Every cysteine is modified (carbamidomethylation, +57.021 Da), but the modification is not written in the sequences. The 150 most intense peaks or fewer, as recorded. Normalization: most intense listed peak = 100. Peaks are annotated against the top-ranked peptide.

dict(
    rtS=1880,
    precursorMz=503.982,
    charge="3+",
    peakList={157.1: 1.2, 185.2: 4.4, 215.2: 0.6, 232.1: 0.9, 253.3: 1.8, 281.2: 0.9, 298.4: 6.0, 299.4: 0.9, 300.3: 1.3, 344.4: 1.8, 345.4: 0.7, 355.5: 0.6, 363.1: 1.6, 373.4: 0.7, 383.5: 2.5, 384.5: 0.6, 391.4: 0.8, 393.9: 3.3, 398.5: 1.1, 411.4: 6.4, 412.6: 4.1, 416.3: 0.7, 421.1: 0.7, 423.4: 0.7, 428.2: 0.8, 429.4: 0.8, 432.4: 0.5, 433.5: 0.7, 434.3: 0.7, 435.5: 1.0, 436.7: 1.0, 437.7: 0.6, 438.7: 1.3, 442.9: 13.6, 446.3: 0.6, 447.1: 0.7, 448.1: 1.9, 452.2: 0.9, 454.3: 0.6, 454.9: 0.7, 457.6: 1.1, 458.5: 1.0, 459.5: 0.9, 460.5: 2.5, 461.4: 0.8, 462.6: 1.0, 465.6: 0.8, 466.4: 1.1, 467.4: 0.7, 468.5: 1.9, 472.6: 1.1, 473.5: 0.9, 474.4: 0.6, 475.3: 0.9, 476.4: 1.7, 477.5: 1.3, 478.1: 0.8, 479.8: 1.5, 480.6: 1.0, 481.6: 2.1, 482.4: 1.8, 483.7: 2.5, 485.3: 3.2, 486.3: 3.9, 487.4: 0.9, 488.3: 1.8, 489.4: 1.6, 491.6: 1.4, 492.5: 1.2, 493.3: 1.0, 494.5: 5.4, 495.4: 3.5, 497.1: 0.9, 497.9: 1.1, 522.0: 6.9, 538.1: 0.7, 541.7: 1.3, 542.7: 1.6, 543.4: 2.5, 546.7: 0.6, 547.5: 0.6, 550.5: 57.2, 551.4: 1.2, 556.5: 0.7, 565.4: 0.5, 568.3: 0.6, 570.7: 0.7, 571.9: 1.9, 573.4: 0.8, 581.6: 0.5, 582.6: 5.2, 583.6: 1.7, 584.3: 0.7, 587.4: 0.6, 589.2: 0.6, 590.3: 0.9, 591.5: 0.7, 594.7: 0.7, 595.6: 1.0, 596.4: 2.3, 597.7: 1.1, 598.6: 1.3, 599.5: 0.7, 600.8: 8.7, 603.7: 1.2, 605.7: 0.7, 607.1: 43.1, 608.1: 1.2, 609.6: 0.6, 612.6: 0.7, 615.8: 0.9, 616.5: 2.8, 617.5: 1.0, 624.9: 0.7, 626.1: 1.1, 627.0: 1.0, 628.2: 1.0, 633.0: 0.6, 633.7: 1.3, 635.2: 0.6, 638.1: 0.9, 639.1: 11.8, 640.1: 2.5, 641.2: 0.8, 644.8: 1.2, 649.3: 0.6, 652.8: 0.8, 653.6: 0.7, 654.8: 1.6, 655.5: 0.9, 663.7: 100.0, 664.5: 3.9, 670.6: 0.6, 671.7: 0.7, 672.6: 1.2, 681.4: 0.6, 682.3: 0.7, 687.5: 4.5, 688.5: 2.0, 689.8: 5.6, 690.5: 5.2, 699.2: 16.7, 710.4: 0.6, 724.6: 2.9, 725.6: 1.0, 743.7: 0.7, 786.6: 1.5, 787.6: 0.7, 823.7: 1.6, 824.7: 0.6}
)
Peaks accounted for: [(616.5, "y5"), (687.5, "y6 +A"), (393.9, "y7(2+) +V"), (522.0, "y10(2+) +GAK"), (550.5, "y11(2+) +G"), (607.1, "y12(2+) +L"), (663.7, "y13(2+) +I"), (442.9, "y13(3+)"), (699.2, "y14(2+) +A"), (185.2, "b2 +LA"), (298.4, "b3 +I"), (411.4, "b4 +L"), (596.4, "b7 +GGA"), (724.6, "b8 +K"), (617.5, "y5+i"), (688.5, "y6+i"), (725.6, "b8+i")]
Likeliest peptide: LAILGGAKVADKIQL
Reliability: very strong
Other possibilities: -
Mods: none
Calculated monoisotopic mass: 1508.9290 Da
Explained intensity: 60%
Backbone bonds with an ion: 9 of 14
Order taken from the database: G6-A7, D11-L15

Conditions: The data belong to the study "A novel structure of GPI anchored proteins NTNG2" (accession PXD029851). Biological source: Homo sapiens. Recorded for this sample: strain: Expi293F; material: purified protein from PI-PLC-released cell supernatant; genotype: transient expression of HA-NTNG2; extract: HA affinity purification, in-gel chymotrypsin digest. Digest: chymotrypsin. These spectra were measured on LTQ Orbitrap Velos. The fragment scans are low resolution (about ±0.5 m/z).